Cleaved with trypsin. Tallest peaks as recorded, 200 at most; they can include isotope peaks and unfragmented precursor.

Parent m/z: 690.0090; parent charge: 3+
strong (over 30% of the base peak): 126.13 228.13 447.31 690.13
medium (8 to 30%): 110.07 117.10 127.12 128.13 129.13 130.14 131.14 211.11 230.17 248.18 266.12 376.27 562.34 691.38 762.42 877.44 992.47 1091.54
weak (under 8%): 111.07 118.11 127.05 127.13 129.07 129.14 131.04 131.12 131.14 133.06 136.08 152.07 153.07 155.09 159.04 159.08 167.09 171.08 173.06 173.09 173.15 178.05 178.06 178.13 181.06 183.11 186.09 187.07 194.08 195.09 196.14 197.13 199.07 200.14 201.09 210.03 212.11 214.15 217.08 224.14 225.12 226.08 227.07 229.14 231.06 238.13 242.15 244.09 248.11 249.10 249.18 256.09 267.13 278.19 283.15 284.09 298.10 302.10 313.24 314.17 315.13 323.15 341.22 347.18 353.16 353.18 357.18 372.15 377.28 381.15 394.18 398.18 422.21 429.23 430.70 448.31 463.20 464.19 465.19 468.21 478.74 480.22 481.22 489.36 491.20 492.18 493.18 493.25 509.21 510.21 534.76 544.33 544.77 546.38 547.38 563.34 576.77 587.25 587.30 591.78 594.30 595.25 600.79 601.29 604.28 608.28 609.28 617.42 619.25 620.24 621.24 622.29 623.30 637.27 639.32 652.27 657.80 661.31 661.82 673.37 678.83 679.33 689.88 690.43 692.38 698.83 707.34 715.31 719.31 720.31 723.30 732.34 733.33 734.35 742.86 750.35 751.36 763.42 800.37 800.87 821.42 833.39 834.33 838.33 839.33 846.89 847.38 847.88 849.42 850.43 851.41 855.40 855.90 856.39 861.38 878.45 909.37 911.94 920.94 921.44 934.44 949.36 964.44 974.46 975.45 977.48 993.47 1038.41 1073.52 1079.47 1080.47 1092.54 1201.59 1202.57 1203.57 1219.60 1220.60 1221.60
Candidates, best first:
* VQIQDAGHQVDDAEDAK(tmt) | 99%
PTMs: a TMT 6/10/11-plex tag on K17
Monoisotopic mass: 2067.0072 Da
Precursor mass error: -1.0 ppm
Explained intensity: 58%
Bonds covered: 14 of 16
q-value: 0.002
Observed mass: 2067.005 Da
Order taken from the database: V1-Q2, A13-E14
What each peak is: immonium H = 110.07, immonium H isotope = 111.07, tag reporter = 126.13, tag reporter = 127.12, tag reporter = 127.13, tag reporter = 128.13, internal AG = 129.07, tag reporter = 129.13, tag reporter = 129.14, tag reporter = 130.14, tag reporter = 131.14, tag reporter = 131.14, internal DA-CO = 159.08, internal GH-CO = 167.09, internal AE-CO = 173.09, internal DA = 187.07, internal GH = 195.09, a2 = 200.14, internal AE = 201.09, b2-NH3 = 211.11, b2-NH3 isotope = 212.11, internal QI-CO = 214.15, b2 = 228.13, b2 isotope = 229.14, intact tag = 230.17, internal DD = 231.06, internal HQ-CO = 238.13, internal QI = 242.15, internal QD = 244.09, internal HQ = 266.12, internal HQ isotope = 267.13, internal DDA = 302.10, internal QDA = 315.13, internal GHQ = 323.15, b3 = 341.22, internal IQD = 357.18, internal QDAG = 372.15, y1 = 376.27, y1 isotope = 377.28, internal DAGH = 381.15, internal AGHQ = 394.18, internal GHQV = 422.21, y2 = 447.31, y2 isotope = 448.31, internal HQVD = 480.22, y3-H2O = 544.33, y3 = 562.34, y3 isotope = 563.34, y4-H2O = 673.37, y10++ = 678.83, y10++ isotope = 679.33, y11-NH3++ = 698.83, y11++ = 707.34, y12-NH3++ = 734.35, y12++ = 742.86, y5 = 762.42, y5 isotope = 763.42, y13++ = 800.37, y13++ isotope = 800.87, a8 = 821.42, b8 = 849.42, b8 isotope = 850.43, y14-H2O++ = 855.40, y14-NH3++ = 855.90, y14-NH3++ isotope = 856.39, y6 = 877.44, y6 isotope = 878.45, y15-H2O++ = 911.94, y15++ = 920.94, y15++ isotope = 921.44, y7-H2O = 974.46, b9 = 977.48, y7 = 992.47, y7 isotope = 993.47, y8-H2O = 1073.52, y8 = 1091.54, y8 isotope = 1092.54, y9-H2O = 1201.59, y9-NH3 = 1202.57, y9-NH3 isotope = 1203.57, y9 = 1219.60, y9 isotope = 1220.60, y9 2nd isotope = 1221.60